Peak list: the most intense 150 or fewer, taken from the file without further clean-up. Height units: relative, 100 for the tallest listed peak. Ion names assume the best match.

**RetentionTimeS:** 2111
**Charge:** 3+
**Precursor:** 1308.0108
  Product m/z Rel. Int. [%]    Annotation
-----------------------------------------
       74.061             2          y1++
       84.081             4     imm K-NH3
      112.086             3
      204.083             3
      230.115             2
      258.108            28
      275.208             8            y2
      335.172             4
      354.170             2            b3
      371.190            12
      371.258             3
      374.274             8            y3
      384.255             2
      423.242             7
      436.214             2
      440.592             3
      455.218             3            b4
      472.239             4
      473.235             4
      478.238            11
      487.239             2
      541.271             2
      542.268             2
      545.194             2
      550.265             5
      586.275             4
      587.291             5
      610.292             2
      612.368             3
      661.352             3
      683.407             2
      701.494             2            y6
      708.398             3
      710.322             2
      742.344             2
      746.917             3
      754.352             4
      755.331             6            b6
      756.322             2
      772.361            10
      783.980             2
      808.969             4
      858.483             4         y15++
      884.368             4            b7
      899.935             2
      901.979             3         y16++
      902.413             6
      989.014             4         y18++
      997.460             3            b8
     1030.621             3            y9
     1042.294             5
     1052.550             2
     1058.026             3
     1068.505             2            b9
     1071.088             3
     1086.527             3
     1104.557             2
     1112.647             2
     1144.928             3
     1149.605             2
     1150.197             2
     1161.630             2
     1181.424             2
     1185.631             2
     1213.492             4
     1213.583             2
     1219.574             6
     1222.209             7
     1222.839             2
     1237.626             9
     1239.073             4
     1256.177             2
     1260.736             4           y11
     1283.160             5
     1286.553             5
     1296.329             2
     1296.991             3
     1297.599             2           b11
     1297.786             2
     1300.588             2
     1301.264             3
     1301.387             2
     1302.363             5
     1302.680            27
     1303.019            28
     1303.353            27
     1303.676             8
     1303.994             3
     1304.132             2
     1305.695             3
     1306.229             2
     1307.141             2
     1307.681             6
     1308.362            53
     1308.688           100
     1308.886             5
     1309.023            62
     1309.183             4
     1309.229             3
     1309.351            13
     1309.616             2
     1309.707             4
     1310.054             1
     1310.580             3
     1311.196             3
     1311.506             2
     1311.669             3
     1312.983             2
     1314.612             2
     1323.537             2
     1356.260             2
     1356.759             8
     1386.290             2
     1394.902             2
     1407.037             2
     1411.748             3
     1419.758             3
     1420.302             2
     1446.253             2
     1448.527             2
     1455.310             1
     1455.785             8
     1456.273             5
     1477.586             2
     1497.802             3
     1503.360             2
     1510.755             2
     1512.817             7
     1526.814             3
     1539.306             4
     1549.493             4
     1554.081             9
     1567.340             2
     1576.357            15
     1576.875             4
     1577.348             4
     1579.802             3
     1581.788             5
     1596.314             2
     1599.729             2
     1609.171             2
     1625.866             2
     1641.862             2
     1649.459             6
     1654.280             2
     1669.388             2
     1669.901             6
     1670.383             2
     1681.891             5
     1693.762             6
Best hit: (pyro)-QELTNWEIAQTVLVALH(ox)SSSPTQEVMEEATLIVKK
Conf.: more likely than not
Not ruled out: (pyro)-QELTNWEIAQTVLVALHSSSPTQEVM(ox)EEATLIVKK, less likely
The peaks do not settle the modification site.

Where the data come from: Protease for the digest: trypsin. Spectra were acquired by CID fragmentation.